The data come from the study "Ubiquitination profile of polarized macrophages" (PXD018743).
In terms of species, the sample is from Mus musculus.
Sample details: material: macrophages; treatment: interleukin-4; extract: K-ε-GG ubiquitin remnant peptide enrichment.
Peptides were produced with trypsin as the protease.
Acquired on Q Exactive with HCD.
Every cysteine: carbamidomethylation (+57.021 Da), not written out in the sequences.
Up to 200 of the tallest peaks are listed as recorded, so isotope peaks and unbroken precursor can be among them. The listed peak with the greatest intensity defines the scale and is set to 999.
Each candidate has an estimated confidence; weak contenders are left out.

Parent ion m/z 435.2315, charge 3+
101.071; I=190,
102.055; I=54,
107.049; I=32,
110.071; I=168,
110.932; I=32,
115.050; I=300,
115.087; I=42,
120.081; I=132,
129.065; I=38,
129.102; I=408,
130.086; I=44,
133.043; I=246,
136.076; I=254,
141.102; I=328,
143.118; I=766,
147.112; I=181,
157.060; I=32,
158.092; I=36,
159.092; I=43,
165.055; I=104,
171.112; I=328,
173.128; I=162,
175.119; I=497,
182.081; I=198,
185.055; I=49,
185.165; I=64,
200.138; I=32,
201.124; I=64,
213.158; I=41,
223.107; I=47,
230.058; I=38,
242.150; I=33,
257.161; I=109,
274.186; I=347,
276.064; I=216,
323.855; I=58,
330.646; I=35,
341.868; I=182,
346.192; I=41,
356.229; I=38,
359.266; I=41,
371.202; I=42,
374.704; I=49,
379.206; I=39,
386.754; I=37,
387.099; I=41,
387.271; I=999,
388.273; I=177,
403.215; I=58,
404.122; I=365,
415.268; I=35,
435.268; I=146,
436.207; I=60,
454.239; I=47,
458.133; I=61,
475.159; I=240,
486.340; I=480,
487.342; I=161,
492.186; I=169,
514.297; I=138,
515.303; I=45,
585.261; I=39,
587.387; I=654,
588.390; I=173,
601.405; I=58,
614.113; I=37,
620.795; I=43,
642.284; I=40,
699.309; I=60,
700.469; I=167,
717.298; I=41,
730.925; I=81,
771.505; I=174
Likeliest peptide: CDQAK[GG]TVIVR [firm, 99%]
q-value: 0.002 | Organism: Mus musculus | Order taken from the database: C1-D2
Annotation: 101.071 imm. Q | 133.043 a1 | 158.092 y1-NH3 | 173.128 TV-CO internal | 175.119 y1 | 185.165 VI-CO internal | 201.124 TV internal | 213.158 VI internal | 257.161 y2-NH3 | 274.186 y2 | 276.064 b2 | 387.099 b3-NH3 | 387.271 y3 | 388.273 y3 13C | 404.122 b3 | 415.268 y6²⁺ | 458.133 b4-NH3 | 475.159 b4 | 486.340 y4 | 487.342 y4 13C | 514.297 AK[GG]TV internal | 515.303 AK[GG]TV internal 13C | 587.387 y5 | 588.390 y5 13C | 717.298 b5